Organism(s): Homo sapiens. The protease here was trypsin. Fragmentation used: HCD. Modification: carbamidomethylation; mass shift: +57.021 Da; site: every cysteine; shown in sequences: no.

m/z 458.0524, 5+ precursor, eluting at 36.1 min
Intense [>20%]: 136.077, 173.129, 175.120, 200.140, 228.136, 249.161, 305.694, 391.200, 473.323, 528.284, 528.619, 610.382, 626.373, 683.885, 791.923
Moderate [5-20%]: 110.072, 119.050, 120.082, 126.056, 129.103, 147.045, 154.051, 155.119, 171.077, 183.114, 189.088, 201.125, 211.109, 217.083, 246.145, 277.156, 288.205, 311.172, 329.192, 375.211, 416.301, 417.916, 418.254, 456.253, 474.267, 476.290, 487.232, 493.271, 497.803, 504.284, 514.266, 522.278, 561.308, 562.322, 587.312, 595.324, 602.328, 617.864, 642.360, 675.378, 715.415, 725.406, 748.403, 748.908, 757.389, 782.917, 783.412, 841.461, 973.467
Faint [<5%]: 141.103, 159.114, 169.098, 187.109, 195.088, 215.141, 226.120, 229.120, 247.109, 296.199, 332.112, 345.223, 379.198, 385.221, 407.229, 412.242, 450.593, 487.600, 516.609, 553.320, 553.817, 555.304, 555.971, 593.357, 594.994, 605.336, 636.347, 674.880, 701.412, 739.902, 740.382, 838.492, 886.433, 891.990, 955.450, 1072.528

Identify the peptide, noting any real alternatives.
- YLNLTVSEDKERLDHGKLR 0.99

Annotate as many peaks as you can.
110.072 is H immonium, 136.077 is Y immonium, 159.114 is int. VS-CO, 169.098 is int. VS-H2O, 173.129 is int. TV-CO, 175.120 is y1, 183.114 is int. TV-H2O, 187.109 is int. VS, 189.088 is int. SE-CO, 195.088 is int. HG, 200.140 is y3-NH3^2, 201.125 is int. TV, 215.141 is int. LT, 217.083 is int. SE, 228.136 is int. LN, 229.120 is int. LD, 249.161 is a2, 277.156 is b2, 288.205 is y2, 305.694 is y5^2, 332.112 is int. SED, 385.221 is int. RLD, 391.200 is b3, 416.301 is y3, 417.916 is y10^3, 418.254 is y10^3+i, 456.253 is y11^3, 473.323 is y4, 476.290 is a4, 497.803 is y8^2, 504.284 is b4, 514.266 is int. ERLD, 522.278 is int. RLDH, 528.284 is y13^3, 528.619 is y13^3+i, 553.320 is y9-H2O^2, 553.817 is y9-NH3^2, 561.308 is y14^3, 562.322 is y9^2, 593.357 is y5-NH3, 594.994 is y15^3, 595.324 is y15^3+i, 605.336 is b5, 610.382 is y5, 617.864 is y10-NH3^2, 626.373 is y10^2, 674.880 is y11-H2O^2, 675.378 is y11-NH3^2, 683.885 is y11^2, 725.406 is y6, 739.902 is y12-NH3^2, 748.403 is y12^2, 748.908 is y12^2+i, 782.917 is y13-H2O^2, 783.412 is y13-NH3^2, 791.923 is y13^2, 838.492 is y7, 841.461 is y14^2, 891.990 is y15^2

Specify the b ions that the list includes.
b2, b3, b4 and b5.

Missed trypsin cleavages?
Uncut after K10, R12 and K17; total 3.

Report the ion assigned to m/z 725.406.
At m/z 725.406 the ion is y6, which denotes the last 6 residues (DHGKLR), charge 1+.